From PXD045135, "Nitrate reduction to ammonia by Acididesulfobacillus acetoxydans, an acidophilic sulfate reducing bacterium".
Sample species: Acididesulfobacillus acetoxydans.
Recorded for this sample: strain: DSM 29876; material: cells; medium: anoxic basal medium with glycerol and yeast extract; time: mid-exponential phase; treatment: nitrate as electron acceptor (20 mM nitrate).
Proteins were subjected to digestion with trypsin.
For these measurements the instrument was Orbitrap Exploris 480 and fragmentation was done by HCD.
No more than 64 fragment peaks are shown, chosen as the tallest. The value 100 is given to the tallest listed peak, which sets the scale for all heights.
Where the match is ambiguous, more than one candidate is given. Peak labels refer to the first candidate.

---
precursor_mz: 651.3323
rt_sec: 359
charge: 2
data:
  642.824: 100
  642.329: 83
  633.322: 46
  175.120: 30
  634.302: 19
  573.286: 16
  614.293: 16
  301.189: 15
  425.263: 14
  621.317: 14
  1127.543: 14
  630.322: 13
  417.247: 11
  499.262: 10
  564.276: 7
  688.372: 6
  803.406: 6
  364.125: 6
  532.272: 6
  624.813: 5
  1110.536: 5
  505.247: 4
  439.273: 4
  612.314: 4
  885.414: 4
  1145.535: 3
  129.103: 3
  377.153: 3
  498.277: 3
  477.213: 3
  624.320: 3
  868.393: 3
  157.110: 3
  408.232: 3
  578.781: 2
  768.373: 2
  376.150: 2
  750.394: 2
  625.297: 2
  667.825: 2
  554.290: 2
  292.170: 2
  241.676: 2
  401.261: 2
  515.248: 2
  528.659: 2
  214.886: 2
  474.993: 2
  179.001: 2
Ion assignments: 175.120 -> y1, 417.247 -> y3, 532.272 -> y4, 688.372 -> y5, 803.406 -> y6, 499.262 -> b5, 614.293 -> b6, 885.414 -> b8, 1127.543 -> b10, 564.276 -> b10 2+, 157.110 -> y1-H2O, 515.248 -> y4-NH3, 868.393 -> b8-NH3, 1110.536 -> b10-NH3, 642.329 -> parent-H2O 2+, 642.824 -> parent-NH3 2+
Leading candidate: LGGRDDRDIER (very strong, 99%)
Bond coverage: 5 of 10
Species: Acididesulfobacillus acetoxydans
Residues whose order the peaks leave open: L1-D5, I9-E10